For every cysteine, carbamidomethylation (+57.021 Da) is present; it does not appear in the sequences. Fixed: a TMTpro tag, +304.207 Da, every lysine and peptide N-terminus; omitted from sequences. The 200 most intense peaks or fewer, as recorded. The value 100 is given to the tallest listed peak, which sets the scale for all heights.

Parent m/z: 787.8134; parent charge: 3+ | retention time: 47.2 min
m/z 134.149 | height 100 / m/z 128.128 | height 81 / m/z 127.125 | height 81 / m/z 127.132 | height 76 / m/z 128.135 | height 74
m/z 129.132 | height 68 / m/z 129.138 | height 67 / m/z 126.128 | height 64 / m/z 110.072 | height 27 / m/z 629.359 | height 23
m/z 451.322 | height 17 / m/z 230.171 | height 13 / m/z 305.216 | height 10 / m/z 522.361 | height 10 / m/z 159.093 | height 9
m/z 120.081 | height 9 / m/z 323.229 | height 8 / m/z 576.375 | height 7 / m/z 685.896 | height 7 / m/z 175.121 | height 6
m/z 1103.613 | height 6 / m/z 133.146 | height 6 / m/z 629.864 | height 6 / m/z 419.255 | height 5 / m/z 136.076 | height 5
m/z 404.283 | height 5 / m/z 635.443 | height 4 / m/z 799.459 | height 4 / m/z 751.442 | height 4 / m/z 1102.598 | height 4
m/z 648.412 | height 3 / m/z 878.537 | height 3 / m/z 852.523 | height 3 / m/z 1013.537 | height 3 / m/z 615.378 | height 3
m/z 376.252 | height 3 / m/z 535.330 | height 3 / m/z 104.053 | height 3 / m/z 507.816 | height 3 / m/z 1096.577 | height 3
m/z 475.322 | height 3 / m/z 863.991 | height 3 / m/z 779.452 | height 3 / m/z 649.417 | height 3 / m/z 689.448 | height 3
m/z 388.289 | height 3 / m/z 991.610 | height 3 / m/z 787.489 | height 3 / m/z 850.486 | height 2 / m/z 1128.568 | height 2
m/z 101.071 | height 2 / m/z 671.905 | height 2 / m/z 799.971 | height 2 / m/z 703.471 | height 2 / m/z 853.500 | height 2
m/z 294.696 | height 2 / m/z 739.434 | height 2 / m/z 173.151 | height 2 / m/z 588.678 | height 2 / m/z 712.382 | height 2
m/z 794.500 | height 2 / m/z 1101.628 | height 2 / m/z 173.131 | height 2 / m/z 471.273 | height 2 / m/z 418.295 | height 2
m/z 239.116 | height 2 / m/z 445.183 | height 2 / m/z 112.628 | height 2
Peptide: NKYQDILNEIAK (prob. 0.90)
Mods: only the fixed ones | Molecular formula: C88[13C]21H180N20[15N]6O30 | Calculated mass: 2360.3885 Da | Explained intensity: 80% | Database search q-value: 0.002 | Protein's organism: Mus musculus | Observed mass: 2360.418 Da | Order not shown by the fragments: K2-Y3, Q4-D5
Fragment ions: reporter ion (134.149) | reporter ion (128.128) | reporter ion (127.125) | reporter ion (127.132) | reporter ion (128.135) | reporter ion (129.132) | reporter ion (129.138) | reporter ion (126.128) | b5^2 (629.359) | y1 (451.322) | cleaved tag (305.216) | y2 (522.361) | b6^2 (685.896) | reporter ion (133.146) | b5^2+i (629.864) | b1 (419.255) | imm. Y (136.076) | y3 (635.443) | b8^2 (799.459) | y5 (878.537) | b3^2 (507.816) | b9^2 (863.991) | y6 (991.610) | imm. Q (101.071)
Another precursor seems to contribute: VMLMASPSMEDLYHK, charge 3, m/z 787.42; its peaks: b3 (648.412) | y3 (751.442) | b4 (779.452) | b5 (850.486)

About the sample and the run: The material is from Mus musculus. Recorded for this sample: material: medial prefrontal cortex. The enzyme used for digestion was trypsin. MS instrument: Orbitrap Fusion Lumos.